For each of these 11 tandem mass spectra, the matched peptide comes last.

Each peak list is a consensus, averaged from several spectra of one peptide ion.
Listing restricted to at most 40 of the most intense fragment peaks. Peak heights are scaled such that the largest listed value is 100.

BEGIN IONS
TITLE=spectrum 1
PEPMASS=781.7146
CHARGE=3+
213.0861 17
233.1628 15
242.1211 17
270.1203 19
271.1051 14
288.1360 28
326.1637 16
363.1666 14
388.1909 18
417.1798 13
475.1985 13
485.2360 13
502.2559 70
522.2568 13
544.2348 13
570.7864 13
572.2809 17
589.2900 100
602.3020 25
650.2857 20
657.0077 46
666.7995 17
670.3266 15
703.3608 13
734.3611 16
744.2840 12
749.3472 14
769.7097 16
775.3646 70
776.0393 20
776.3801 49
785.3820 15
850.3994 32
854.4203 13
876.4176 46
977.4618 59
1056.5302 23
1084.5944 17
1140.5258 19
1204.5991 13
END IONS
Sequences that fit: {"WTVSKEPDLFYTTWSPTER": 0.90}
Modified residues: none
Identified fragments: 213.0861 is internal PD, 270.1203 is b(2)-H2O, 288.1360 is b(2), 326.1637 is internal PDL, 388.1909 is y(6)²⁺, 485.2360 is y(4)-NH3, 502.2559 is y(4), 589.2900 is y(5), 602.3020 is b(10)²⁺, 734.3611 is b(12)²⁺, 749.3472 is y(12)-H2O²⁺, 775.3646 is y(6), 776.0393 is p-NH3³⁺, 776.3801 is b(13)-NH3²⁺, 876.4176 is y(7), 977.4618 is y(8), 1056.5302 is b(9), 1140.5258 is y(9)

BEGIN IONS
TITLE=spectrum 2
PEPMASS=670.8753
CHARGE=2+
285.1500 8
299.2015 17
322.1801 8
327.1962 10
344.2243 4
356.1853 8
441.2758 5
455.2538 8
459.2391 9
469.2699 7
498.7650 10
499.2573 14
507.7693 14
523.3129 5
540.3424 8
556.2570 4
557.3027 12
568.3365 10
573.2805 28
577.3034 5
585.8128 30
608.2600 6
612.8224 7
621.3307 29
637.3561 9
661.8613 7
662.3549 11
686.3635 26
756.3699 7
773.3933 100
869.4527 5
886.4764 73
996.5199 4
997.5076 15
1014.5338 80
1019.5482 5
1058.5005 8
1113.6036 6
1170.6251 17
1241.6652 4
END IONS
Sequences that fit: {"VAGVQLSINHFR": 0.99}
Modified residues: none
Identified fragments: 285.1500 is internal GVQ, 299.2015 is a(4), 322.1801 is y(2), 327.1962 is b(4), 356.1853 is internal AGVQ, 455.2538 is b(5), 459.2391 is y(3), 498.7650 is y(8)-H2O²⁺, 499.2573 is y(8)-NH3²⁺, 507.7693 is y(8)²⁺, 540.3424 is a(6), 556.2570 is y(4)-NH3, 557.3027 is y(9)²⁺, 568.3365 is b(6), 573.2805 is y(4), 577.3034 is y(10)-NH3²⁺, 585.8128 is y(10)²⁺, 612.8224 is y(11)-NH3²⁺, 621.3307 is y(11)²⁺, 637.3561 is b(7)-H2O, 661.8613 is p-H2O²⁺, 662.3549 is p-NH3²⁺, 686.3635 is y(5), 756.3699 is y(6)-NH3, 773.3933 is y(6), 869.4527 is y(7)-NH3, 886.4764 is y(7), 996.5199 is y(8)-H2O, 997.5076 is y(8)-NH3, 1014.5338 is y(8), 1019.5482 is b(10), 1113.6036 is y(9), 1170.6251 is y(10), 1241.6652 is y(11)

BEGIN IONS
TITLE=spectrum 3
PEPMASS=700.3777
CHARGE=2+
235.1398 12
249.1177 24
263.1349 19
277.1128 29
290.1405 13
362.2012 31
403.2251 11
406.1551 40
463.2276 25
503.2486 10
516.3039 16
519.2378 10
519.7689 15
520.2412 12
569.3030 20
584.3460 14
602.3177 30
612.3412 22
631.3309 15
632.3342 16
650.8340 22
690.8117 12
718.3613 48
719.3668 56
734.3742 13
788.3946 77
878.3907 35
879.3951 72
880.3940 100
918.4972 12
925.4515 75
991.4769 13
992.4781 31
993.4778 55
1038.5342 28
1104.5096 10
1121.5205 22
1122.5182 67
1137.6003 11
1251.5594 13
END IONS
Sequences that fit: {"VYVIHWVNVDR": 0.99}
Modified residues: none
Identified fragments: 235.1398 is a(2), 263.1349 is b(2), 290.1405 is y(2), 362.2012 is b(3), 463.2276 is y(7)²⁺, 503.2486 is y(4), 519.7689 is y(8)²⁺, 569.3030 is y(9)²⁺, 584.3460 is a(5), 602.3177 is y(5), 612.3412 is b(5), 650.8340 is y(10)²⁺, 788.3946 is y(6), 925.4515 is y(7), 1038.5342 is y(8), 1137.6003 is y(9)

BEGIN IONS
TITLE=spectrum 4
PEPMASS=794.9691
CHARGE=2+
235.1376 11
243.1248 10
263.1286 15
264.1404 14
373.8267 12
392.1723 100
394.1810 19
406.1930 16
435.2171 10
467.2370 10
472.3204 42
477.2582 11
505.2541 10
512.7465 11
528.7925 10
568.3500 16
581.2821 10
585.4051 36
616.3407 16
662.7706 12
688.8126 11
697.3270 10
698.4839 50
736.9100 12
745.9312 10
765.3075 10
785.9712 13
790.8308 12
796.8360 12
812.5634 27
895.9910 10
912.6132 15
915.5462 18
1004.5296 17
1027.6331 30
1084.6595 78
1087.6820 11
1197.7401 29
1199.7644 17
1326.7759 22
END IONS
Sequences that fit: {"VYELGDTLLILLAR": 0.99}
Modified residues: none
Identified fragments: 235.1376 is a(2), 263.1286 is b(2), 392.1723 is b(3), 406.1930 is internal YEL, 472.3204 is y(4), 477.2582 is a(4), 505.2541 is b(4), 585.4051 is y(5), 698.4839 is y(6), 736.9100 is y(13)-NH3²⁺, 785.9712 is p-H2O²⁺, 912.6132 is y(8), 1004.5296 is b(9), 1027.6331 is y(9), 1084.6595 is y(10), 1197.7401 is y(11), 1326.7759 is y(12)

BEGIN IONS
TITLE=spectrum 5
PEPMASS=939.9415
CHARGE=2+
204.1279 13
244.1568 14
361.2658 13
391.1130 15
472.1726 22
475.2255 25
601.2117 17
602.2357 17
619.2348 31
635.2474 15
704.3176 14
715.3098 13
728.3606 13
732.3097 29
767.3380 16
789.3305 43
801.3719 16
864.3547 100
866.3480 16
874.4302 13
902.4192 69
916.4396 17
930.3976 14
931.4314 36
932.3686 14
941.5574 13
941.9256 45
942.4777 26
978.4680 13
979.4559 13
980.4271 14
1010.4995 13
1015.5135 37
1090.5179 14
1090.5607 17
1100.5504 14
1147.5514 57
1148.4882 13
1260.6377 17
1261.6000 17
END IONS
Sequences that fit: {"VC[Carbamidomethyl]ETELGLITQC[Carbamidomethyl]C[Carbamidomethyl]APK": 0.99}
Modified residues: carbamidomethylation on C2, carbamidomethylation on C12 and carbamidomethylation on C13
Identified fragments: 244.1568 is y(2), 472.1726 is b(4)-H2O, 475.2255 is y(4), 601.2117 is b(5)-H2O, 619.2348 is b(5), 635.2474 is y(5), 704.3176 is a(6), 732.3097 is b(6), 789.3305 is b(7), 801.3719 is y(14)-H2O²⁺, 864.3547 is y(7), 874.4302 is a(8), 902.4192 is b(8), 931.4314 is p-NH3²⁺, 1015.5135 is b(9), 1090.5179 is y(9), 1147.5514 is y(10), 1260.6377 is y(11)

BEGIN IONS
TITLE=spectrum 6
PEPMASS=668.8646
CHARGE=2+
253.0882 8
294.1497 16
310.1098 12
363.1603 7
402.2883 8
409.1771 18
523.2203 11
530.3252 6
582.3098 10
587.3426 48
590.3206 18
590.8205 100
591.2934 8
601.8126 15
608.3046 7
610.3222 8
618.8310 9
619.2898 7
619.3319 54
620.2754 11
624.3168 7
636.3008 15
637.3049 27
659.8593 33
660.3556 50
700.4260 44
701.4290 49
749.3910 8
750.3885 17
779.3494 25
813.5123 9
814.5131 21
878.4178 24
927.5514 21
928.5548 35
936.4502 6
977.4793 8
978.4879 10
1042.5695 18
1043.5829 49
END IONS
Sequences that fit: {"VGHDN[Deamidated]LIGEIIR": 0.99}
Modified residues: deamidation on N5
Identified fragments: 294.1497 is b(3), 310.1098 is internal GHD, 409.1771 is b(4), 530.3252 is y(4), 582.3098 is y(10)-NH3²⁺, 587.3426 is y(5), 590.8205 is y(10)²⁺, 610.3222 is y(11)-H2O²⁺, 619.2898 is b(6)-H2O, 619.3319 is y(11)²⁺, 620.2754 is b(6)-NH3, 637.3049 is b(6), 659.8593 is p-H2O²⁺, 660.3556 is p-NH3²⁺, 700.4260 is y(6), 750.3885 is b(7), 813.5123 is y(7), 928.5548 is y(8), 936.4502 is b(9), 1043.5829 is y(9)

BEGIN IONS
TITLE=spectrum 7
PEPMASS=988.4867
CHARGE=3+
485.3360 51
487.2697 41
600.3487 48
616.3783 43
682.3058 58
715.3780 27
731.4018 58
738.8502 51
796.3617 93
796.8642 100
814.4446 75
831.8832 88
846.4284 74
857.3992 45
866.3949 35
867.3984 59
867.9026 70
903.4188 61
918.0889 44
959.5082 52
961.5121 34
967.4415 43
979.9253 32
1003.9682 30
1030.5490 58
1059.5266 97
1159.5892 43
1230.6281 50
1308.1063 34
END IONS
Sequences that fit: {"VLHHLDVFDDGDLDAAAEALDDMPIKK": 0.99}
Modified residues: none
Identified fragments: 485.3360 is y(4), 487.2697 is b(4), 600.3487 is b(5), 616.3783 is y(5), 682.3058 is b(12)²⁺, 715.3780 is b(6), 731.4018 is y(6), 738.8502 is b(13)²⁺, 796.3617 is b(14)²⁺, 796.8642 is b(14)²⁺ 13C, 814.4446 is b(7), 831.8832 is b(15)²⁺, 846.4284 is y(7), 867.3984 is b(16)²⁺, 867.9026 is b(16)²⁺ 13C, 959.5082 is y(8), 961.5121 is b(8), 967.4415 is b(18)²⁺, 1030.5490 is y(9), 1159.5892 is y(10), 1230.6281 is y(11)

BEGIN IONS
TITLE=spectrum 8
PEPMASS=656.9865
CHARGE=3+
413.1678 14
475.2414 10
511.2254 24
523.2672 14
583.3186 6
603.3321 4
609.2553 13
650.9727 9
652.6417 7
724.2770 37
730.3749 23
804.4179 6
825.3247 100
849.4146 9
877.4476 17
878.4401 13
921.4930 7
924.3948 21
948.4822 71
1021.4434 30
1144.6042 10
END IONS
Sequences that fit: {"VTERPFFAPVTN[Deamidated]GDFDR": 0.99}
Modified residues: deamidation on N12
Identified fragments: 413.1678 is y(7)²⁺, 511.2254 is y(9)²⁺, 523.2672 is b(9)²⁺, 583.3186 is b(5), 609.2553 is y(5), 650.9727 is p-H2O³⁺, 724.2770 is y(6), 730.3749 is b(6), 825.3247 is y(7), 877.4476 is b(7), 878.4401 is b(7) 13C, 924.3948 is y(8), 948.4822 is b(8), 1021.4434 is y(9), 1144.6042 is b(10)

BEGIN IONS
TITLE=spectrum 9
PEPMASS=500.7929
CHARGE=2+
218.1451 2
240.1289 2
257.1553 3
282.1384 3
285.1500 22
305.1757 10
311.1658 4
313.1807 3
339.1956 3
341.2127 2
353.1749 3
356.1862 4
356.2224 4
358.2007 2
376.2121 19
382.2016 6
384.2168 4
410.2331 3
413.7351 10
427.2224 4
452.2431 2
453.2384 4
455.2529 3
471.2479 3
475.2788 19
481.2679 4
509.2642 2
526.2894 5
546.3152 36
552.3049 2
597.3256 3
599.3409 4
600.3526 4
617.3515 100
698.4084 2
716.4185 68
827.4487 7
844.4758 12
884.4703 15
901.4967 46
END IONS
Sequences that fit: {"VGQVAAVASAK": 0.99}
Modified residues: none
Source protein: Phenylalanine/tyrosine ammonia-lyase (PAL1, Q8VXG7)
Position in protein: 51-61
Identified fragments: 218.1451 is y(2), 257.1553 is a(3), 285.1500 is b(3), 305.1757 is y(3), 313.1807 is internal AAVA, 341.2127 is internal VAAV, 356.1862 is internal GQVA, 356.2224 is a(4), 358.2007 is y(4)-H2O, 376.2121 is y(4), 384.2168 is b(4), 413.7351 is y(9)-H2O²⁺, 455.2529 is b(5), 475.2788 is y(5), 509.2642 is b(6)-NH3, 526.2894 is b(6), 546.3152 is y(6), 599.3409 is y(7)-H2O, 617.3515 is y(7), 698.4084 is y(8)-H2O, 716.4185 is y(8), 827.4487 is y(9)-NH3, 844.4758 is y(9), 884.4703 is y(10)-NH3, 901.4967 is y(10)

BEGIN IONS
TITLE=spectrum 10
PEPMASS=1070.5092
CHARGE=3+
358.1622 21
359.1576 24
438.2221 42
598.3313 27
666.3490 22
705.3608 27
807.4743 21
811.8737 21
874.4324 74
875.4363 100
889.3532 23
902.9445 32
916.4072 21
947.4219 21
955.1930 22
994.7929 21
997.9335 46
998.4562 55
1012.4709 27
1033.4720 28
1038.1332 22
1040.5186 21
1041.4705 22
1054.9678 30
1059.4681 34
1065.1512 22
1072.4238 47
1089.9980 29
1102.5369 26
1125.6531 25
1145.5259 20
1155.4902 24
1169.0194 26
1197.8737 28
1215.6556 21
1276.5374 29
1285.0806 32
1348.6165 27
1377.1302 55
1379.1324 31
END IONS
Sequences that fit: {"VEEVGQDYLIESSHNMYLLDPC[Carbamidomethyl]LETVR": 0.90}
Modified residues: carbamidomethylation on C22
Identified fragments: 358.1622 is b(3), 874.4324 is y(7), 916.4072 is b(16)²⁺, 997.9335 is b(17)²⁺, 1033.4720 is b(9), 1102.5369 is y(9), 1145.5259 is y(19)²⁺, 1215.6556 is y(10), 1348.6165 is y(22)²⁺, 1377.1302 is y(23)²⁺

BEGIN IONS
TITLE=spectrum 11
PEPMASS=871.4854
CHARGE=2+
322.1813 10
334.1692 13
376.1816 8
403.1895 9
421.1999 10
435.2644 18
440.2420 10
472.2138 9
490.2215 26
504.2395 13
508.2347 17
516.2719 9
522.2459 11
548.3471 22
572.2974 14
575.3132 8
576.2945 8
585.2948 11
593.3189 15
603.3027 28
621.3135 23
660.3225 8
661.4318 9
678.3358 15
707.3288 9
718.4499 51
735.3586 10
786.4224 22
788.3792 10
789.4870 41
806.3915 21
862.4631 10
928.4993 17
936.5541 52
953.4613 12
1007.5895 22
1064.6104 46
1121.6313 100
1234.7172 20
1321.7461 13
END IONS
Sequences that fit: {"VAYSSLGGAFAGLLLFR": 0.99}
Modified residues: none
Identified fragments: 322.1813 is y(2), 334.1692 is b(3), 403.1895 is b(4)-H2O, 421.1999 is b(4), 435.2644 is y(3), 490.2215 is b(5)-H2O, 508.2347 is b(5), 548.3471 is y(4), 593.3189 is a(6), 603.3027 is b(6)-H2O, 621.3135 is b(6), 660.3225 is b(7)-H2O, 661.4318 is y(5), 678.3358 is b(7), 718.4499 is y(6), 735.3586 is b(8), 786.4224 is y(15)²⁺, 788.3792 is b(9)-H2O, 789.4870 is y(7), 806.3915 is b(9), 862.4631 is p-H2O²⁺, 936.5541 is y(8), 953.4613 is b(10), 1007.5895 is y(9), 1064.6104 is y(10), 1121.6313 is y(11), 1234.7172 is y(12), 1321.7461 is y(13)

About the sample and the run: In terms of species, the sample is from Zea mays. Method used for fragmentation: CID.